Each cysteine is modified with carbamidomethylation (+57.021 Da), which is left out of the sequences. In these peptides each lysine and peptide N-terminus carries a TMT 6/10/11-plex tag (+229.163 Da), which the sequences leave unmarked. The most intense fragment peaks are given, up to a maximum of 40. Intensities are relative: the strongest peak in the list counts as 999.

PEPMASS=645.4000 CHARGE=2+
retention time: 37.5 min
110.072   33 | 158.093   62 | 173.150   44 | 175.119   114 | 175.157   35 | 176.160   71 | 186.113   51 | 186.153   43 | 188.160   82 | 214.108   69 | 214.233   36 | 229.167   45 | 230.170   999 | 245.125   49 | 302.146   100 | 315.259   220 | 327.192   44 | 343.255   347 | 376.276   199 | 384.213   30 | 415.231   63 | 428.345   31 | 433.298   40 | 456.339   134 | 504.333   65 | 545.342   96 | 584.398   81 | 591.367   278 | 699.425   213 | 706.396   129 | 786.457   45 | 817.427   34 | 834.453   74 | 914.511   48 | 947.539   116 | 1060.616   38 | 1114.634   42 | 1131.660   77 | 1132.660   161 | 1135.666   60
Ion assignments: y1+ 376.276, y2+ 504.333, y3+ 591.367, y4+ 706.396, y5+ 834.453, y6+ 947.539, b1+ 343.255, b2+ 456.339, b3+ 584.398, b4+ 699.425, b5+ 786.457, b6+ 914.511, y5-NH3+ 817.427, a1+ 315.259, a2+ 428.345, cleaved tag 230.170
Leading candidate: LLQDSQK
Est. probability: 99%
Modifications: only the fixed ones
Molecular formula: C51[13C]8H102N12[15N]2O17
Calculated mass: 1288.7756 Da
Precursor error: +7.6 ppm
Intensity explained: 67%
Bonds covered: 6 of 6
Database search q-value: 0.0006
Species: Mus musculus
Order not shown by the fragments: none

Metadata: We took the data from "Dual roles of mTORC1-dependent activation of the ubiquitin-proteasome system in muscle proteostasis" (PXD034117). The sample was prepared from Mus musculus. The sample: material: skeletal muscle. Digestion: trypsin. Source instrument: Q Exactive HF.